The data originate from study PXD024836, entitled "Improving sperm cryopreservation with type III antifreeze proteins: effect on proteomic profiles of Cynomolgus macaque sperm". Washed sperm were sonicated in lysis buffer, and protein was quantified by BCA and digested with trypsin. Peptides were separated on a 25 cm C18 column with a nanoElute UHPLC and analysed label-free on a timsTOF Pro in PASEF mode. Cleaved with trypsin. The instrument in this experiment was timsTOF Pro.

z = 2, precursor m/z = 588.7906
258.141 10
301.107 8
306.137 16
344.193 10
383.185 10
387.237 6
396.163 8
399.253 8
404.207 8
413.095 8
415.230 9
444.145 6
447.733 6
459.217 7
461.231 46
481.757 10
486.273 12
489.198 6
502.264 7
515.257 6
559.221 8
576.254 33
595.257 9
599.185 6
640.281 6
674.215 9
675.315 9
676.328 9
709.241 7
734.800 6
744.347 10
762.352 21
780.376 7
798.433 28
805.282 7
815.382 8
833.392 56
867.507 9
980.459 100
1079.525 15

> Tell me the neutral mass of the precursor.
A neutral mass of 1175.567 Da follows from (m/z − 1.00728) × 2.

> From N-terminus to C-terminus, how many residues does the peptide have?
It has 11 residues.

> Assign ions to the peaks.
m/z 980.459: y9+
m/z 833.392: y8+
m/z 461.231: y4+
m/z 576.254: y5+
m/z 762.352: y7+
m/z 1079.525: y10+
m/z 258.141: y2-H2O+
m/z 344.193: b3+
m/z 744.347: y7-H2O+
m/z 415.230: b4+
m/z 404.207: y3+
m/z 815.382: y8-H2O+
m/z 502.264: b5+
m/z 387.237: a4+

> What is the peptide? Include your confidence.
1. PVFASVDGQEK: 99%

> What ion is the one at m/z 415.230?
m/z: 415.230 | Ion: b4+ | Description: the first 4 residues (PVFA), charge 1+

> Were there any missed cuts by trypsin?
The peptide contains none.

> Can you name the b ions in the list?
b3, b4 and b5.

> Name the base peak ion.
It is y9+ at m/z 980.459: the last 9 residues (FASVDGQEK), charge 1+.